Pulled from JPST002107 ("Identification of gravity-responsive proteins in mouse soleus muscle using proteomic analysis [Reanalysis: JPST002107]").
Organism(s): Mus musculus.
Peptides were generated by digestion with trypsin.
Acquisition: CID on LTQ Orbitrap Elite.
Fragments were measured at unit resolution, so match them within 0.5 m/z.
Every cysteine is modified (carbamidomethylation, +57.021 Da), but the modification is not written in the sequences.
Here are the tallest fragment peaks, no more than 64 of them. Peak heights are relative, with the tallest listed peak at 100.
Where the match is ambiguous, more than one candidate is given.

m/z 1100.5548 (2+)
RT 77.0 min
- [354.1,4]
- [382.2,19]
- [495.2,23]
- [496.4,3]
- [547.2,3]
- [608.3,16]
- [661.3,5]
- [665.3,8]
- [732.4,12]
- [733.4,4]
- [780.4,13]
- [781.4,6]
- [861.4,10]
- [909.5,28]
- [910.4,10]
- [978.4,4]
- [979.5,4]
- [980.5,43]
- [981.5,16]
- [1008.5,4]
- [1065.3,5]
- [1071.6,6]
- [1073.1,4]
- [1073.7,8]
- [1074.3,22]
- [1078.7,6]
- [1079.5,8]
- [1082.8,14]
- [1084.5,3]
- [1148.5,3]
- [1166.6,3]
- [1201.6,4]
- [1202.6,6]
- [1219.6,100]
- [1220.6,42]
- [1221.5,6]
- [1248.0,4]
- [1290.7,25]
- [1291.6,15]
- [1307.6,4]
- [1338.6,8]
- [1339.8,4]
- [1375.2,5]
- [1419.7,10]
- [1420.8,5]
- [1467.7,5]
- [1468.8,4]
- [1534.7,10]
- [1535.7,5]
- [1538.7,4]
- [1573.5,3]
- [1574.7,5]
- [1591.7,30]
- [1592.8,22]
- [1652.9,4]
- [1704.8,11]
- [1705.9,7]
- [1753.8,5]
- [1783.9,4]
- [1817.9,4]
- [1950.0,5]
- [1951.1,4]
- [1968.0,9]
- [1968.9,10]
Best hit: unknown
Observed mass: 2199.095 Da